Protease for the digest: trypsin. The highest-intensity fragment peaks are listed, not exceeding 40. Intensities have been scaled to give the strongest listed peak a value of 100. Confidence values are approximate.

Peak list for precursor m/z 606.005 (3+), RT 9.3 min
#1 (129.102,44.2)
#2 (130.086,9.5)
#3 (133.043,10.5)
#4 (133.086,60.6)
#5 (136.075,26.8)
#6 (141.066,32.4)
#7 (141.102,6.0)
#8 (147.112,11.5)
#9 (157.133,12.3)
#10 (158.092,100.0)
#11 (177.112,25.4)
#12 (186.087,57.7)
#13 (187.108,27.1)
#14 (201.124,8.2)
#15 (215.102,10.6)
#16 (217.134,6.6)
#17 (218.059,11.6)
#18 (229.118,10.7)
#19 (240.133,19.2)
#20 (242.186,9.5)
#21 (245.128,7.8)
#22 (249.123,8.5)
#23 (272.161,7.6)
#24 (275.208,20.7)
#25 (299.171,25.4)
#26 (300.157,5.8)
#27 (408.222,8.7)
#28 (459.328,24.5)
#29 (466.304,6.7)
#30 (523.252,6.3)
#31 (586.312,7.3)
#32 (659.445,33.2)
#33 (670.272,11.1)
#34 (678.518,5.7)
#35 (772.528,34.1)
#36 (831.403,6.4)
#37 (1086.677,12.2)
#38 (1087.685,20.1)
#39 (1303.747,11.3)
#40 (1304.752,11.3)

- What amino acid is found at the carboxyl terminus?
  Lysine, symbol K.

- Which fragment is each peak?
  147.112 (y1), 275.208 (y2), 459.328 (y4), 659.445 (y6), 772.528 (y7), 1303.747 (y13), 186.087 (b2), 299.171 (b3), 129.102 (y1-H2O), 130.086 (y1-NH3), 158.092 (a2), 187.108 (int(DV-CO)), 201.124 (int(LS)), 215.102 (int(DV)), 218.059 (int(GC[Carbamidomethyl])), 229.118 (int(LD)), 242.186 (int(LK)), 272.161 (int(SIA)), 300.157 (int(ALD)), 133.043 (immonium C(cam)), 1304.752 (y13 iso1)

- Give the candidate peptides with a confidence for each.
  NALDVGC[Carbamidomethyl]GSGILSIALKK
ID confidence: 99%

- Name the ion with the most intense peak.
  That's a2 at m/z 158.092, in other words the first 2 residues (NA), charge 1+, minus CO.

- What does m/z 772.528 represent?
  The m/z 772.528 peak is y7, meaning the last 7 residues (LSIALKK), charge 1+.